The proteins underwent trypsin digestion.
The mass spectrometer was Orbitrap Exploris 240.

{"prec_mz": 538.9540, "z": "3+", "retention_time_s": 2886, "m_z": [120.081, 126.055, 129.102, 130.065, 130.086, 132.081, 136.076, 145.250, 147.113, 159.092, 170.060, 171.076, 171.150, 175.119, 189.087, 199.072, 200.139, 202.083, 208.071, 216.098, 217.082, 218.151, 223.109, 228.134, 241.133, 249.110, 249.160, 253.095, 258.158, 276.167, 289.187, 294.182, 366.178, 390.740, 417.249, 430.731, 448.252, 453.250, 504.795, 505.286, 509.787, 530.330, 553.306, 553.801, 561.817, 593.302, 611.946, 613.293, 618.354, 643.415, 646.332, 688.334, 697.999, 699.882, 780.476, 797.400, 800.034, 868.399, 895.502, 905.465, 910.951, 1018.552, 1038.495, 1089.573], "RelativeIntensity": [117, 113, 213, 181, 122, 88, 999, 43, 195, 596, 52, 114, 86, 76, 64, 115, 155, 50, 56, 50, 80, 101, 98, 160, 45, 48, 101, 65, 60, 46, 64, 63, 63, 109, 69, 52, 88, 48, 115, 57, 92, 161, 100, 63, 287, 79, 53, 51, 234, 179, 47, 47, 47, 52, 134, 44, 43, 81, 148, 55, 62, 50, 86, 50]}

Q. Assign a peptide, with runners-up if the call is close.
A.
#1 ESYLNIDHIIQAAK 0.99

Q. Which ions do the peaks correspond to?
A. 129.102 is y1-H2O, 130.086 is y1-NH3, 136.076 is imm(Y), 147.113 is y1, 189.087 is a2, 199.072 is b2-H2O, 200.139 is y2-H2O, 217.082 is b2, 218.151 is y2, 228.134 is int LN, 253.095 is int DH, 289.187 is y3, 366.178 is int IDH, 390.740 is y7++, 417.249 is y4, 448.252 is y8++, 504.795 is y9++, 530.330 is y5, 553.306 is y10-NH3++, 561.817 is y10++, 618.354 is y11++, 643.415 is y6, 699.882 is y12++, 780.476 is y7, 895.502 is y8

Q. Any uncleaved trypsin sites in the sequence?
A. No site was missed.